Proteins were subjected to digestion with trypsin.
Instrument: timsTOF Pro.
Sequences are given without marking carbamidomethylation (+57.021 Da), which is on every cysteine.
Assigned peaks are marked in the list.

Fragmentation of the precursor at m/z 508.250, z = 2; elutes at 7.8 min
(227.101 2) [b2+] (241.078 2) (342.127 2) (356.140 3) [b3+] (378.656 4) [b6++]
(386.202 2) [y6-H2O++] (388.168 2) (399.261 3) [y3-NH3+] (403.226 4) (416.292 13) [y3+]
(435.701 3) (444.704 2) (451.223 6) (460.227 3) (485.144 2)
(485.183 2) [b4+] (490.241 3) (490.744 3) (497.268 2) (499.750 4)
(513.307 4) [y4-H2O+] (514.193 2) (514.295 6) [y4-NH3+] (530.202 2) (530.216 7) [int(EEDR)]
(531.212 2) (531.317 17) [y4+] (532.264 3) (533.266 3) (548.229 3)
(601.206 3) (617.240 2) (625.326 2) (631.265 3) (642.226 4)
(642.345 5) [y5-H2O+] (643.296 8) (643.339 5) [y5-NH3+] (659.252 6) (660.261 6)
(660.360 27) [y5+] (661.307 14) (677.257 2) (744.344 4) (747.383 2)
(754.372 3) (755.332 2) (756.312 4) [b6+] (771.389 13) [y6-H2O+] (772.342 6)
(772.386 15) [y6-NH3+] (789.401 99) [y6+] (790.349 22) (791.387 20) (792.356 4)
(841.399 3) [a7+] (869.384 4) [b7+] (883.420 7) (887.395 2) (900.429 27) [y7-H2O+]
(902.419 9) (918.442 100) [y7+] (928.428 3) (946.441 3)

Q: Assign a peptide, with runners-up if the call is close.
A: PEEEDRLK
Certainty: firm